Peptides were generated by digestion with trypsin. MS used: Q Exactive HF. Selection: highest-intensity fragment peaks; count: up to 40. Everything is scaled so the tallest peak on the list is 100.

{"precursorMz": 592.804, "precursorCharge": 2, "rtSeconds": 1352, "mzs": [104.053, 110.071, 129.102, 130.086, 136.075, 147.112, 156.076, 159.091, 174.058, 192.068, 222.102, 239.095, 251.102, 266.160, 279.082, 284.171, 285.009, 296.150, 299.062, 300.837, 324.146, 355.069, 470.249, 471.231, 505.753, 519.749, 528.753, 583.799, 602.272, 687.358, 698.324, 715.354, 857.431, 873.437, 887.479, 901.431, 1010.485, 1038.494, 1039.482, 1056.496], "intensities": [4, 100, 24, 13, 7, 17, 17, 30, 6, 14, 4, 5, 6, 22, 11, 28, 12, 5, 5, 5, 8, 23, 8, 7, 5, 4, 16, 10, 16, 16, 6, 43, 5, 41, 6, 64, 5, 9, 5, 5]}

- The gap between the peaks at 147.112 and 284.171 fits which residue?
  Difference 137.059, in line with histidine (H) (residue mass 137.059).

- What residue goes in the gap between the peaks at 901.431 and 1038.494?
  Peak-to-peak difference 137.063; matches histidine (H), residue mass 137.059.

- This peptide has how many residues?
  9 residues in total.

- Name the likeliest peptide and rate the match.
  RAENMLWHK [firm, 99%]

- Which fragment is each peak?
  immonium M = 104.05 | immonium H = 110.07 | y1-H2O = 129.10 | y1-NH3 = 130.09 | y1 = 147.11 | immonium W = 159.09 | y2-H2O = 266.16 | y2 = 284.17 | internal WH-CO = 296.15 | internal WH = 324.15 | y3 = 470.25 | b4 = 471.23 | y8-H2O^2 = 505.75 | b8^2 = 519.75 | precursor-H2O^2 = 583.80 | b5 = 602.27 | a6 = 687.36 | b6-NH3 = 698.32 | b6 = 715.35 | a7 = 873.44 | b7 = 901.43 | y8-H2O = 1010.49 | b8 = 1038.49